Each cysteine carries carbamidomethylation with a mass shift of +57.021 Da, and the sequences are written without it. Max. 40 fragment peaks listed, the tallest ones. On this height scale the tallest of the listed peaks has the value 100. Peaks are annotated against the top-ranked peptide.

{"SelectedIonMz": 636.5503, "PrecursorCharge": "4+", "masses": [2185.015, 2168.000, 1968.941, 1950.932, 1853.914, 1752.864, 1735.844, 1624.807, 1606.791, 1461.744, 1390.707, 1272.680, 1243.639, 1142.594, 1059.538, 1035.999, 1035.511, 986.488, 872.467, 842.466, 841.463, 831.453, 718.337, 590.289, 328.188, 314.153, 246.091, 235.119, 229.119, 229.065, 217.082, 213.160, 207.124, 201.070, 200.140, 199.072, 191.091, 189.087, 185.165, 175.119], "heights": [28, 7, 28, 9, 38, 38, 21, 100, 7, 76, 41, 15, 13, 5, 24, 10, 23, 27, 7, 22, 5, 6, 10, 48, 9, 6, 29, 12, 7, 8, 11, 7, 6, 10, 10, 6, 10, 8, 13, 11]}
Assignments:
- y1 +R, 175.12
- y4 +HMF, 590.29
- y8, 986.49
- y9 +R, 1142.59
- y10 +T, 1243.64
- y11 +F, 1390.71
- y12 +A, 1461.74
- y13 +Y, 1624.81
- y14 +Q, 1752.86
- y15 +T, 1853.91
- y16 +D, 1968.94
- y18 +DT, 2185.02
- b2 +MN, 246.09
- y13-18, 1606.79
- y14-17, 1735.84
- y16-18, 1950.93
- y18-17, 2168.00
- b2-17, 229.07
- int DT-28, 189.09
- int DT-18, 199.07
- int DT, 217.08
- int LD, 229.12
Possible sequences:
#1 MNLDTDTQYAFTRPIADHMFR: 99%
Formula: C111H167N31O34S2
Precursor mass error: -0.5 ppm
Organism: Streptomyces rimosus
Precursor neutral mass: 2542.172 Da

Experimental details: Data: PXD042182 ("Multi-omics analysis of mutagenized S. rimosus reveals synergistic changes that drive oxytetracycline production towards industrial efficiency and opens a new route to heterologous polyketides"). Species of origin: Streptomyces rimosus subsp. rimosus. The proteins had been digested by trypsin. Source instrument: Q Exactive HF. Note that fragments of known charge are reported as if singly charged.